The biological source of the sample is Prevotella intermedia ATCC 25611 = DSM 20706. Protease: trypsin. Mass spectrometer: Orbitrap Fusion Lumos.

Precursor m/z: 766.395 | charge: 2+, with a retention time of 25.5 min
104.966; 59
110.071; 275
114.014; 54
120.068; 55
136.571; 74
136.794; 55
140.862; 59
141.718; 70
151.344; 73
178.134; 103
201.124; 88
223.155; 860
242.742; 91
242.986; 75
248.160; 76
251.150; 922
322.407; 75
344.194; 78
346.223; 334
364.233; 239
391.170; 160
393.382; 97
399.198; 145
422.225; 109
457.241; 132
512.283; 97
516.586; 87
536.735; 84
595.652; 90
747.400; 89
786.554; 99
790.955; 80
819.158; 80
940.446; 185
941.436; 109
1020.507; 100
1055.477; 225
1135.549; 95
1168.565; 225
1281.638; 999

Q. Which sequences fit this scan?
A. HIIIDGNEQLHDK [0.99]

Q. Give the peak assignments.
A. 110.071 -> H immonium, 223.155 -> a2, 251.150 -> b2, 346.223 -> b3-H2O, 364.233 -> b3, 399.198 -> y3, 512.283 -> y4, 940.446 -> y8, 1020.507 -> b9, 1055.477 -> y9, 1168.565 -> y10, 1281.638 -> y11

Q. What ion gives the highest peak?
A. What appears at m/z 1281.638 is y11, namely the last 11 residues (IIDGNEQLHDK), charge 1+.

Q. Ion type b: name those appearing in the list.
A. b2, b3 and b9.